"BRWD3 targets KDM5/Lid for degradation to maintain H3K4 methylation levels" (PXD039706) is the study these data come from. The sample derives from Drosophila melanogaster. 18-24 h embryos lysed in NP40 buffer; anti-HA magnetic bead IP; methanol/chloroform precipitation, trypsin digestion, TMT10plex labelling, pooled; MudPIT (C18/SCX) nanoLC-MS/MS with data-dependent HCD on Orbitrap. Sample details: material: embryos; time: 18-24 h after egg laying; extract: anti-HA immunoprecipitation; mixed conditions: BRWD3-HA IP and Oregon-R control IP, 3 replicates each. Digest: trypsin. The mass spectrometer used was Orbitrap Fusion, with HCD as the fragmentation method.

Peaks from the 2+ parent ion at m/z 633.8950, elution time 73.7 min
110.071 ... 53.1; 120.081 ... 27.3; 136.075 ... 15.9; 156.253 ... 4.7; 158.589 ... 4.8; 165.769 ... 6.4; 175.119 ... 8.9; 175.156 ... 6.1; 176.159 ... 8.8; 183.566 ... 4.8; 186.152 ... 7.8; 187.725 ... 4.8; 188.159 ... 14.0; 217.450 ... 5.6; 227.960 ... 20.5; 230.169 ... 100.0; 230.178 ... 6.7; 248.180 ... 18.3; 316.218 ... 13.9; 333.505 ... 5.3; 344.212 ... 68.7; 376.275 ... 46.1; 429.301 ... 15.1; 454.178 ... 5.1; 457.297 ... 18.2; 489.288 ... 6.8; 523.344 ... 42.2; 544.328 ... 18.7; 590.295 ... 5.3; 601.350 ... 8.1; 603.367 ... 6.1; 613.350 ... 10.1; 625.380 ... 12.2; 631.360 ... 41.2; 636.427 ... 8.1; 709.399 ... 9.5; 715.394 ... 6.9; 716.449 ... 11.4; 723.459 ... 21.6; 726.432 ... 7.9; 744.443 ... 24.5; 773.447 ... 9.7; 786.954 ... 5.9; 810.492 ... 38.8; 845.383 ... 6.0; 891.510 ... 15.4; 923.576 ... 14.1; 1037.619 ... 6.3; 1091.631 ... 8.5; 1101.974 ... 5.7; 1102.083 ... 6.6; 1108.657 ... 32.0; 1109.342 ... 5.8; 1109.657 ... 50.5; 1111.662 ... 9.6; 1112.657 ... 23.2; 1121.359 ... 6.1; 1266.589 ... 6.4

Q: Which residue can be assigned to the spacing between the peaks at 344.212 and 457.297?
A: Spacing 113.085 -> leucine or isoleucine (L/I), residue mass 113.084.

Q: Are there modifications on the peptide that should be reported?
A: Yes. On the peptide: a TMT 6/10/11-plex tag on the N-terminus and a TMT 6/10/11-plex tag on K7.

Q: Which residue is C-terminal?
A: Lysine, K.

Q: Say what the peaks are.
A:
y1+: 376.275
y2+: 523.344
y3+: 636.427
y4+: 723.459
y5+: 810.492
y6+: 923.576
b1+: 344.212
b2+: 457.297
b3+: 544.328
b4+: 631.360
b5+: 744.443
b6+: 891.510
b4-H2O+: 613.350
b5-H2O+: 726.432
a1+: 316.218
a2+: 429.301
a4+: 603.367
a5+: 716.449
precursor-NH3++: 625.380
imm F: 120.081
whole tag: 230.169

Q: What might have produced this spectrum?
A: (+229.16)-NLSSIFK(+229.16)
Confidence: secure
Also possible: none found

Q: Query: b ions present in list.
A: b1, b2, b3, b4, b5 and b6.